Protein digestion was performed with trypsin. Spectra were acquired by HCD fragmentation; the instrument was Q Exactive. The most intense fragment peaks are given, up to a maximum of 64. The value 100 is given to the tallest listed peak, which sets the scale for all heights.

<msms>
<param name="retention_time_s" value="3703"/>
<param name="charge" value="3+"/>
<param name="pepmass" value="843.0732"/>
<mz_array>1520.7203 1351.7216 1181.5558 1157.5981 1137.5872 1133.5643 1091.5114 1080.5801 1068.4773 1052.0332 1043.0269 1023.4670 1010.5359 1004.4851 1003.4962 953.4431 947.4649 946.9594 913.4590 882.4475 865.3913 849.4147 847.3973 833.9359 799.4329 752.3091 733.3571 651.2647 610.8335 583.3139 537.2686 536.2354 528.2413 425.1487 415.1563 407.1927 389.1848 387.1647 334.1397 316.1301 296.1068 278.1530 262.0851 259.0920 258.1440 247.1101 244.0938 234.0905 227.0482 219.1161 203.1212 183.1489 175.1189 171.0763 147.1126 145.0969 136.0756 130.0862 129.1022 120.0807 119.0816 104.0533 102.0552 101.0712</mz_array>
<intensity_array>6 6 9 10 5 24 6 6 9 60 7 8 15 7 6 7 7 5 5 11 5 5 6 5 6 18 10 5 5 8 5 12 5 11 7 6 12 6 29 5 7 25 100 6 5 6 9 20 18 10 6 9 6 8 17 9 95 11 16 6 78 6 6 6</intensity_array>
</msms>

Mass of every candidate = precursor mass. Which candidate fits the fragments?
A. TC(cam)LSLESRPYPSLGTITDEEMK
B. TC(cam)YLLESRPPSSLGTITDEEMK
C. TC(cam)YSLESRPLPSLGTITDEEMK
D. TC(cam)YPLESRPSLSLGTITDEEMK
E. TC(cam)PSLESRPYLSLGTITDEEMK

Which one? D, TC(cam)YPLESRPSLSLGTITDEEMK. Compare the matched b and y ions: 11 for A, 12 for B, 12 for C, 15 for D and 10 for E.

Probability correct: 0.99
Fragment annotation:
Imm-E: 102.0552
Imm-M: 104.0533
y1-H2O+: 129.1022
y1-NH3+: 130.0862
Imm-Y: 136.0756
y1+: 147.1126
a2+: 234.0905
internal-SLG: 258.1440
internal-EE: 259.0920
b2+: 262.0851
y2+: 278.1530
y3-H2O+: 389.1848
y3+: 407.1927
b3+: 425.1487
y4+: 536.2354
y5+: 651.2647
y6+: 752.3091
y7-H2O+: 847.3973
y7+: 865.3913
y16++: 882.4475
y17++: 946.9594
y17++ 13C: 947.4649
y18++: 1003.4962
y9+: 1023.4670
y19-H2O++: 1043.0269
y19++: 1052.0332
y20++: 1133.5643